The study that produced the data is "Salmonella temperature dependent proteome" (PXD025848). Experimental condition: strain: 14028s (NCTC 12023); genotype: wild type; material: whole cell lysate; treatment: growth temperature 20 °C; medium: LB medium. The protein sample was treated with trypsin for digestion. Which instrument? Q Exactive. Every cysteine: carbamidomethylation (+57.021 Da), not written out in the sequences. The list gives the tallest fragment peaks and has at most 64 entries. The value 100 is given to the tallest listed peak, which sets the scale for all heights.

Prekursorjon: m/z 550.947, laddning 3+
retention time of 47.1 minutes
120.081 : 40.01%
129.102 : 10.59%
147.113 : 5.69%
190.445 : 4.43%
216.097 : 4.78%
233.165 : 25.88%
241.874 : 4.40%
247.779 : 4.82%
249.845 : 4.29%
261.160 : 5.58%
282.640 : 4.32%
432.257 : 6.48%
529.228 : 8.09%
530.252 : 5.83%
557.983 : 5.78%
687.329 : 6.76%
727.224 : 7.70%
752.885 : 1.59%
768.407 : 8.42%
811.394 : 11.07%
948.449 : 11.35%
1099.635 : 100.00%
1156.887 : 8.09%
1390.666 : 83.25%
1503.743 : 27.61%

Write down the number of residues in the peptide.
13 amino acid residues.

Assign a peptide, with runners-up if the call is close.
* FLTNVQHTYDREK | 0.99

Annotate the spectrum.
{"y11": 1390.666, "Imm-F": 120.081, "y12": 1503.743, "a2": 233.165, "y7": 948.449, "y6": 811.394, "y1-H2O": 129.102, "y11-NH3²⁺": 687.329, "y3": 432.257, "y4-NH3": 530.252, "y1": 147.113, "b2": 261.160, "int. TN": 216.097}

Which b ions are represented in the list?
b2.